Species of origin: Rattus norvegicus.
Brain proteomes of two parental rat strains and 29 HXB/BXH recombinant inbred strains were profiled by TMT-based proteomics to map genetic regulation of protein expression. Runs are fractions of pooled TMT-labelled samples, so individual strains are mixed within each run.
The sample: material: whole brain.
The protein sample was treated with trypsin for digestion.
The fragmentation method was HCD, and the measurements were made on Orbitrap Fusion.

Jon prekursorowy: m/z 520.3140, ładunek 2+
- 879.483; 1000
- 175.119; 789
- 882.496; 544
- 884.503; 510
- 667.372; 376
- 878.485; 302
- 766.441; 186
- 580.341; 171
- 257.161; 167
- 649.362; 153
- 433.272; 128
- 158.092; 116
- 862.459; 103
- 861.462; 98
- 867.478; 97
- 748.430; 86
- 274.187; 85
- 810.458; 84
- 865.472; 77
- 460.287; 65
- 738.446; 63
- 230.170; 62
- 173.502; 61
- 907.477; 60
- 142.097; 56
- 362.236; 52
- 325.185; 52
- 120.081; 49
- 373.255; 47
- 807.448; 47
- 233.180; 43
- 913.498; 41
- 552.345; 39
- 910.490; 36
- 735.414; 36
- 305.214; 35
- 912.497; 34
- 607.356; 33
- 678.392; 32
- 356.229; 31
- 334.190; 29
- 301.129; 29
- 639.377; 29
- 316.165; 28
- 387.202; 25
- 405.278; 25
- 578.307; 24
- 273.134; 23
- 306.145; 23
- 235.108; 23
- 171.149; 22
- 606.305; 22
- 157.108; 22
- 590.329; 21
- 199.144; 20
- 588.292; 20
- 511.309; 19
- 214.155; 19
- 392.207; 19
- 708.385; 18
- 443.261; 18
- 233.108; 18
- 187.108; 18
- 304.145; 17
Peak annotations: y1 = 175.119; b4 = 667.372; b5 = 766.441; b3 = 580.341; y2-NH3 = 257.161; b4-H2O = 649.362; b2 = 433.272; y1-NH3 = 158.092; b5-H2O = 748.430; y2 = 274.187; y4 = 460.287; a5 = 738.446; b1 = 362.236; immonium F = 120.081; y3 = 373.255; a3 = 552.345; intact tag = 305.214; y5 = 607.356; y6 = 678.392; y3-NH3 = 356.229; a4 = 639.377; a2 = 405.278; int. AFS = 306.145; int. FS = 235.108; int. VV-CO = 171.149; y1-H2O = 157.108; y5-NH3 = 590.329; int. VV = 199.144; precursor-H2O^2 = 511.309; y4-NH3 = 443.261; int. SV = 187.108
Plausible peptides:
* [TMTpro]-GAFSVVR - high, 99%
Calculated mass: 1038.6147 Da; Explained intensity: 45%; Backbone bonds with an ion: 6 of 6; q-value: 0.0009; Neutral mass: 1038.613 Da; Stretches of unproven order: none